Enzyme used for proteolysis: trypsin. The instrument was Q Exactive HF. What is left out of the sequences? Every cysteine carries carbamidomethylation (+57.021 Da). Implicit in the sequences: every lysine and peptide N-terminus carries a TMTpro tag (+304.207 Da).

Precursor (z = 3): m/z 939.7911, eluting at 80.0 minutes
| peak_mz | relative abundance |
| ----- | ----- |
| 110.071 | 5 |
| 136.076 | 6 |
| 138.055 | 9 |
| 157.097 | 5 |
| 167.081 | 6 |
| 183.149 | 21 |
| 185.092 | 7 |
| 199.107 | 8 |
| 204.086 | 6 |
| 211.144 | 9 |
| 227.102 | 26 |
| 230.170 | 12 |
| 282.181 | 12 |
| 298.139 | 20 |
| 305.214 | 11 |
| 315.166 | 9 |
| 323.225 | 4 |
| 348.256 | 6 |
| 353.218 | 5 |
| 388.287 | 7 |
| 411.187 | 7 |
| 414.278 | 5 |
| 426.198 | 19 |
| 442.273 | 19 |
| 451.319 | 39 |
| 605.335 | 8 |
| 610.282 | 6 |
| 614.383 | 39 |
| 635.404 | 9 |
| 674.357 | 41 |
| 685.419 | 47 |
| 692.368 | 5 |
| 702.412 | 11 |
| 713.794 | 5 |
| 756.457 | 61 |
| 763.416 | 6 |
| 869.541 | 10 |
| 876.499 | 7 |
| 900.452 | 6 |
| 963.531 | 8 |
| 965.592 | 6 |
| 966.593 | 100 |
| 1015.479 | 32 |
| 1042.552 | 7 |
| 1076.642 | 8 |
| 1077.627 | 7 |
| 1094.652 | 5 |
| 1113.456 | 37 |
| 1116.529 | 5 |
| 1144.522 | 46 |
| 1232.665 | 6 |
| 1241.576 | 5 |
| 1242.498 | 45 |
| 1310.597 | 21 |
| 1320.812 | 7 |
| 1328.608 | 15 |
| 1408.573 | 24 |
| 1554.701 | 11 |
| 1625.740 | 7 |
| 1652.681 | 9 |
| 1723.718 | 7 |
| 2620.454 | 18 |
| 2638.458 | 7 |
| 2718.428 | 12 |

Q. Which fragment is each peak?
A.
y1+ +K	451.319
y2+ +Y	614.383
y3+ +A	685.419
y4+ +A	756.457
y5+ +I	869.541
y6+ +P	966.593
y7+ +Q	1094.652
b1+ +H	442.273
b2+ +Y	605.335
b6+	1113.456
b7+ +E	1242.498
b9++ +PS	713.794
b11+ +PE	1652.681
b12+ +A	1723.718
y7-NH3+	1077.627
b3-H3PO4+	674.357
b5-H3PO4+	900.452
b6-H3PO4+	1015.479
b7-H3PO4+	1144.522
b8-H3PO4+	1241.576
b9-H3PO4+	1328.608
b9-H2O+	1408.573
b11-H3PO4+	1554.701
b12-H3PO4+	1625.740
a1+	414.278
int. PS-CO	157.097
int. PS-H2O	167.081
int. PI-CO	183.149
int. PS	185.092
int. PE-CO	199.107
int. PI	211.144
int. PE	227.102
int. PIA	282.181
int. PEA	298.139
int. PIAA	353.218
int. EPSP	411.187
int. PEAQ	426.198
int. PSPEAQ	610.282
Imm-H	110.071
Imm-Y	136.076
tag ion	305.214

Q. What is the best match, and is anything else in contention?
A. HYS[Phospho]PEDEPSPEAQPIAAYK - 99%

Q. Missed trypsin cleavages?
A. None present.

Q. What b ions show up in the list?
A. b1, b2, b6, b7, b9, b11 and b12.

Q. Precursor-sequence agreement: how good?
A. Error -1.4 ppm vs. calculated m/z 939.7925.